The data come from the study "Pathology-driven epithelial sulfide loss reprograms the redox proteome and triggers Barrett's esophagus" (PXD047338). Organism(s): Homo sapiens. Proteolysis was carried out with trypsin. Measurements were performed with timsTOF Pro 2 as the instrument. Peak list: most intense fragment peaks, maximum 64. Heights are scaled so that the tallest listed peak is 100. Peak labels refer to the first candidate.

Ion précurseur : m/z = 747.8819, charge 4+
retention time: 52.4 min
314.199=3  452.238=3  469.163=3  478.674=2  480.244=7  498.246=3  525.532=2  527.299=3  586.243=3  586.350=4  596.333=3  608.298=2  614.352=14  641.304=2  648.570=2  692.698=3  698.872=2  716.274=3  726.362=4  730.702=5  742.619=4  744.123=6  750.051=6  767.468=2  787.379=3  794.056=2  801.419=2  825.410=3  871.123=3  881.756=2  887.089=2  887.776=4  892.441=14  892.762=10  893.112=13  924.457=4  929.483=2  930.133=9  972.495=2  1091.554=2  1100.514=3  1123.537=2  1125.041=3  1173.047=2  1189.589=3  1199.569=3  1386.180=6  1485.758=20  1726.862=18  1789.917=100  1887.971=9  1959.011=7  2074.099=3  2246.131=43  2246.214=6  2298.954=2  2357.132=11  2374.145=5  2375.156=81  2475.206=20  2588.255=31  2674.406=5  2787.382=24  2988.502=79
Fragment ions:
1789.917,y15
2074.099,y18
2246.131,y20
2375.156,y21
825.410,y22³⁺
2588.255,y23
892.441,y24³⁺
930.133,y25³⁺
614.352,b6
1100.514,b11
1199.569,b12
2357.132,y21-H2O
1386.180,y25-NH3²⁺
498.246,b5-NH3
596.333,b6-H2O
726.362,b7-NH3
586.350,a6
2988.502,prec
Best hit: SLLSNVEGDNAVPM[Oxidation]QHNNRPTQPLKGR
Assignment confidence: good
Modified residues: oxidation on M14 | Molecular formula: C124H206N42O42S | Monoisotopic mass: 2987.4996 Da | Precursor error: -0.4 ppm | Cleavages seen: 9 of 26 | Source protein: Carbonic anhydrase 1 (CA1, P00915) | Position in protein: 229-255